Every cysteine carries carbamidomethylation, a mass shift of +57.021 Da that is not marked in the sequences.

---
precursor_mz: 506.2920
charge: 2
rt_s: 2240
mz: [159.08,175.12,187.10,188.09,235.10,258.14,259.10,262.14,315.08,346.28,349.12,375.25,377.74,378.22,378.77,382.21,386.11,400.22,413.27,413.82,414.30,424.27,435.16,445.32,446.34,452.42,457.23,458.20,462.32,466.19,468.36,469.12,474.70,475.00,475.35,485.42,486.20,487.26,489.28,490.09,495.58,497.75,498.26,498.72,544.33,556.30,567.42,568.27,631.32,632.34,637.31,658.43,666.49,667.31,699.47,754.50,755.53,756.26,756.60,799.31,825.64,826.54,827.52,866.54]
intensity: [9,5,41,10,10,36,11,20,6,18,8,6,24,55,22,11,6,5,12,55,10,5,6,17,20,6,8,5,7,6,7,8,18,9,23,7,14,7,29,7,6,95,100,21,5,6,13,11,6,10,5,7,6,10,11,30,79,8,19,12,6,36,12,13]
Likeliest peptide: GEAPLVVAQK
Match confidence: very strong
Mods: none
Theoretical neutral mass: 1010.5760 Da
Error: -6.5 ppm
Share of listed intensity explained: 40%
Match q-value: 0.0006
Protein match: GS catalytic domain-containing protein (AB1Y20_016737, A0AB34IBY2)
Location: 548-557
Species: Prymnesium parvum
Observed mass: 1010.569 Da
Order not shown by the fragments: G1-E2, P4-L5, A8-K10
Assignments: 159.08: a2 | 187.10: b2 | 258.14: b3 | 346.28: y3 | 378.22: y7(2+) | 413.27: y8(2+) | 445.32: y4 | 468.36: b5 | 497.75: precursor-H2O(2+) | 498.26: precursor-NH3(2+) | 544.33: y5 | 567.42: b6 | 666.49: b7 | 754.50: y7 | 825.64: y8

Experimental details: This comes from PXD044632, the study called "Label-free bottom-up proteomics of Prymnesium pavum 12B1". Biological source: Prymnesium parvum. The sample: strain: 12B1; material: lyophilized cell pellet; extract: tryptic peptides (urea/SDS lysate). The digesting enzyme was trypsin. Mass spectrometer Orbitrap Fusion, fragmentation CID. Expect fragment mass errors of up to 0.5 m/z.